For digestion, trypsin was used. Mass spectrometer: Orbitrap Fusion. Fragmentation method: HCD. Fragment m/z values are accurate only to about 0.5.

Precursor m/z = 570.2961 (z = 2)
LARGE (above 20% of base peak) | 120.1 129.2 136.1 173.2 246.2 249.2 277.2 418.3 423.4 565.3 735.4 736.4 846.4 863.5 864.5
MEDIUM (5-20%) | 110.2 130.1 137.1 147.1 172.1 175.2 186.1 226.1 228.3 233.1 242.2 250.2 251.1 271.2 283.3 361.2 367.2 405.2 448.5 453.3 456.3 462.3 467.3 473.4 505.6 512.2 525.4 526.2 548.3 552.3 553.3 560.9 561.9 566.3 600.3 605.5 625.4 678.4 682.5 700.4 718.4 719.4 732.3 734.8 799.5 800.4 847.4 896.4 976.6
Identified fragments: 175.2 = y1 | 246.2 = y2 | 361.2 = y3 | 418.3 = y4 | 565.3 = y5 | 283.3 = y5++ | 678.4 = y6 | 735.4 = y7 | 863.5 = y8 | 976.6 = y9 | 277.2 = b2 | 405.2 = b3 | 462.3 = b4 | 228.3 = y2-H2O | 548.3 = y5-NH3 | 718.4 = y7-NH3 | 846.4 = y8-NH3 | 249.2 = a2 | 120.1 = imm. F | 566.3 = y5 13C | 736.4 = y7 13C | 847.4 = y8-NH3 13C | 864.5 = y8 13C
ID: YLQGLFGN[+0.9840]AR (prob. 0.99)
Mods: deamidation on N8
Formula: C52H78N14O15
Matched intensity: 52%
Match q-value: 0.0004
Order not shown by the fragments: none